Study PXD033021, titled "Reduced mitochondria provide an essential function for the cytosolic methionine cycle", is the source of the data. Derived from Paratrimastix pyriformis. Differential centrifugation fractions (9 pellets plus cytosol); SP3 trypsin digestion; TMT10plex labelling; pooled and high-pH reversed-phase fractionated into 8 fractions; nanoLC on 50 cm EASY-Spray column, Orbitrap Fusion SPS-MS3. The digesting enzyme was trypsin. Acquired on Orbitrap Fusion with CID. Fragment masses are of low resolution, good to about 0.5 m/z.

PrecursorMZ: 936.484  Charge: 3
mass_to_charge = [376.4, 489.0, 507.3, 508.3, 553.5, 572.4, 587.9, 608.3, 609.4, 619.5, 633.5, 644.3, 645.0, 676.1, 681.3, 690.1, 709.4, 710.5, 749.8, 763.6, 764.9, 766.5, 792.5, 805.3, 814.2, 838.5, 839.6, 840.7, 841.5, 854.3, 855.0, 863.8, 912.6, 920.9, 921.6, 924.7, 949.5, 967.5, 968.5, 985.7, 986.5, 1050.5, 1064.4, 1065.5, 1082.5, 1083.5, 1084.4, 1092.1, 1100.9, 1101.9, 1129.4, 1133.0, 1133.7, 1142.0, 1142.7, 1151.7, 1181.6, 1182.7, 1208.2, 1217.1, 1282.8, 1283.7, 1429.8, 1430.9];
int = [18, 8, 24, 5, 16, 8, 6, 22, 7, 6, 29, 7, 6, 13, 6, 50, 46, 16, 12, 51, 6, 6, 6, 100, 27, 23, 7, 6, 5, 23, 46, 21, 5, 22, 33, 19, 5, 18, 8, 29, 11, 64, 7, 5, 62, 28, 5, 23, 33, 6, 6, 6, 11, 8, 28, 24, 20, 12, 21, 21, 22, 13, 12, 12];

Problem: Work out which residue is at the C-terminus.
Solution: It is lysine (K).

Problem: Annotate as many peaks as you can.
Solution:
ion	m/z
y(1)	376.4
y(2)	507.3
y(3)	608.3
y(5)	838.5
y(6)	967.5
y(7)	1082.5
y(8)	1181.6
y(9)	1282.8
y(10)	1429.8
b(3)	572.4
b(5)	766.5
b(7) 2+	489.0
b(8) 2+	553.5
b(9) 2+	633.5
b(10) 2+	690.1
b(11) 2+	763.6
b(12) 2+	814.2
b(13) 2+	863.8
b(14) 2+	920.9
b(15) 2+	985.7
b(17) 2+	1100.9
y(6)-H2O	949.5
b(18)-H2O 2+	1142.0
y(4) or b(4)	709.4
y(16) 2+ or b(16) 2+	1050.5
y(2) 13C	508.3
y(3) 13C	609.4
y(5) 13C	839.6
y(6) 13C	968.5
y(7) 13C	1083.5
y(9) 13C	1283.7
y(10) 13C	1430.9

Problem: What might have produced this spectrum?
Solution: [TMT6plex]-TIQHGPIEC[Carbamidomethyl]LFTVDEETTMK[TMT6plex]
Probability: 99%

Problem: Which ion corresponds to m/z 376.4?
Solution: Peak at m/z 376.4, assigned y(1): the last residue (K), charge 1+.

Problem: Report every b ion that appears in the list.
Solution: b3, b5, b7, b8, b9, b10, b11, b12, b13, b14, b15 and b17.

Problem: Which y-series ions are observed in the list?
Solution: y1, y2, y3, y5, y6, y7, y8, y9 and y10.